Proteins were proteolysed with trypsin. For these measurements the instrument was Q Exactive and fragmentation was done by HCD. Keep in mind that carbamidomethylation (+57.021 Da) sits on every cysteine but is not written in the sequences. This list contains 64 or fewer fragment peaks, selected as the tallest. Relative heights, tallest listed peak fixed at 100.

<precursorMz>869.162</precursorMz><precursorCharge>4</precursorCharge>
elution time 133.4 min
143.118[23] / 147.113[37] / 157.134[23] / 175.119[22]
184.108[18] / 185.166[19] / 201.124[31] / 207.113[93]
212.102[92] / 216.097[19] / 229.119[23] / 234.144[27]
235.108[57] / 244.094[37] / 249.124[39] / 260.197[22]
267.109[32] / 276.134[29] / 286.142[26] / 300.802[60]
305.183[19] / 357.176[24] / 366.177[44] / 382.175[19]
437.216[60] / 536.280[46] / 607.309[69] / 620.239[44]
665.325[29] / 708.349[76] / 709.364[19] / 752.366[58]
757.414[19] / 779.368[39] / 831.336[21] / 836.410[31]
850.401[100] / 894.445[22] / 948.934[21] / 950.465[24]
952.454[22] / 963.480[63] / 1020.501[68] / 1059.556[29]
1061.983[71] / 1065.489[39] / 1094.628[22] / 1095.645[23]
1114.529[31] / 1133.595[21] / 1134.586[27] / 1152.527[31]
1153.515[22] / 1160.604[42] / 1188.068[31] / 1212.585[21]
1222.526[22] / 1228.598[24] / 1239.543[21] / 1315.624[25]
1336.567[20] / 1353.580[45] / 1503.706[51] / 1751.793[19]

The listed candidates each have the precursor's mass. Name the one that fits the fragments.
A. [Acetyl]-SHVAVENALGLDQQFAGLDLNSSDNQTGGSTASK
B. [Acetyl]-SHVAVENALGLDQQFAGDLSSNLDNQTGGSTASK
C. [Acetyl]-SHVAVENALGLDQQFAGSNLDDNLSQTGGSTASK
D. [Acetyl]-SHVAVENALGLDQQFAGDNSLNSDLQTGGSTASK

Answer: A

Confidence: 99%
Fragment matches: 147.113 y1; 201.124 int(VE-CO); 216.097 int(TGG); 229.119 int(VE); 234.144 y2; 244.094 int(EN); 267.109 b2; 276.134 int(QF); 286.142 int(GLD); 305.183 y3; 357.176 int(LDQ); 366.177 b3; 437.216 b4; 536.280 b5; 607.309 y7; 665.325 b6; 708.349 y8; 779.368 b7; 836.410 y9; 850.401 b8; 950.465 y10; 963.480 b9; 1020.501 b10; 1065.489 y11; 1133.595 b11; 1152.527 y12; 1222.526 y13-NH3; 1239.543 y13; 1336.567 y14-NH3; 1353.580 y14; 1751.793 y18